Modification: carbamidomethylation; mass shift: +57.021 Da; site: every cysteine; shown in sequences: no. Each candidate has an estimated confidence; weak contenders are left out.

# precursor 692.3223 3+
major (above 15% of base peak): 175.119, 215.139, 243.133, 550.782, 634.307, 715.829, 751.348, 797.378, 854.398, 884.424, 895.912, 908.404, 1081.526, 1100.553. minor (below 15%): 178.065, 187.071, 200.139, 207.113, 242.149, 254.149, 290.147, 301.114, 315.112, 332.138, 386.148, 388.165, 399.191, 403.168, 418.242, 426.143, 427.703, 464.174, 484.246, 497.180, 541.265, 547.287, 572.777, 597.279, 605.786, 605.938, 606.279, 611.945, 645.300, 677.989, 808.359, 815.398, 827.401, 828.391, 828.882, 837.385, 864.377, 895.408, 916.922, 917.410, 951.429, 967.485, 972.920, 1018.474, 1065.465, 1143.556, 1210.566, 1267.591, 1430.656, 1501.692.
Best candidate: [+43.0058]-IECKAYGENIGYSEKDR - confident
Modifications: carbamylation on the N-terminus
Molecular formula: C87H135N25O32S
Monoisotopic mass: 2073.9426 Da
Precursor mass error: +1.2 ppm
Intensity explained: 57%
Protein's organism: Homo sapiens
Measured neutral mass: 2073.945 Da
Assignments: 175.119 is y1, 290.147 is y2, 418.242 is y3, 547.287 is y4, 634.307 is y5, 797.378 is y6, 399.191 is y6 2+, 854.398 is y7, 427.703 is y7 2+, 967.485 is y8, 484.246 is y8 2+, 1081.526 is y9, 541.265 is y9 2+, 1210.566 is y10, 605.786 is y10 2+, 1267.591 is y11, 1430.656 is y12, 715.829 is y12 2+, 1501.692 is y13, 751.348 is y13 2+, 815.398 is y14 2+, 895.408 is y15 2+, 645.300 is b5, 808.359 is b6, 597.279 is y10-NH3 2+, 951.429 is y16-NH3 2+, 187.071 is GE internal, 200.139 is KA internal, 301.114 is GEN internal, 464.174 is YGEN internal, 895.912 is y15 2+ iso1

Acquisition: Species: Homo sapiens. Experimental condition: strain: LoVo. Proteins were proteolysed with trypsin. Fragmentation used: HCD.